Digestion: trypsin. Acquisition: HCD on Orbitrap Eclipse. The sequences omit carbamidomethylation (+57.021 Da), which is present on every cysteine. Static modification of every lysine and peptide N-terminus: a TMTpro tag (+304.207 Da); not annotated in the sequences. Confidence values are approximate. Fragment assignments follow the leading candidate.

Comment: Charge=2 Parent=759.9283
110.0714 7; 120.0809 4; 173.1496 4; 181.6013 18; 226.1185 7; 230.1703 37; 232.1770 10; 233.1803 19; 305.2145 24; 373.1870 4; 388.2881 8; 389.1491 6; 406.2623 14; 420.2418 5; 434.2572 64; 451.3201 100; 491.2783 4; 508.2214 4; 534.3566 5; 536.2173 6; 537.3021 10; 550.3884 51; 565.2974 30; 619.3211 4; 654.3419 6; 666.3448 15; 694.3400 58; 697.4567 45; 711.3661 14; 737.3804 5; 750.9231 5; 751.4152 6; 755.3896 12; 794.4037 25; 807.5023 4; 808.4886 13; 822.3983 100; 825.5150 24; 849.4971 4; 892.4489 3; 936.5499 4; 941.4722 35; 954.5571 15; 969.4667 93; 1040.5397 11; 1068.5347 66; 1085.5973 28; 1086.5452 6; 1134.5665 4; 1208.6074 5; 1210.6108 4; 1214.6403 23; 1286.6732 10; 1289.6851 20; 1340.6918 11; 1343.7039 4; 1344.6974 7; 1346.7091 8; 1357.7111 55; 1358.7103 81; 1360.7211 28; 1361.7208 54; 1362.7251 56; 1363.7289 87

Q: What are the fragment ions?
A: 451.32 = y1 +K, 550.39 = y2 +V, 697.46 = y3 +F, 825.52 = y4 +Q, 954.56 = y5 +E, 1085.60 = y6 +M, 434.26 = b1 +E, 565.30 = b2 +M, 694.34 = b3 +E, 822.40 = b4 +Q, 969.47 = b5 +F, 1068.53 = b6 +V, 807.50 = y4-H2O, 808.49 = y4-NH3, 936.55 = y5-H2O, 406.26 = a1, 537.30 = a2, 666.34 = a3, 794.40 = a4, 941.47 = a5, 1040.54 = a6, 750.92 = p-H2O(2+), 751.42 = p-NH3(2+), 389.15 = int(MEQ), 536.22 = int(MEQF), 120.08 = imm F, 305.21 = tag ion

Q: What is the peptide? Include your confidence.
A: EMEQFVK (99%)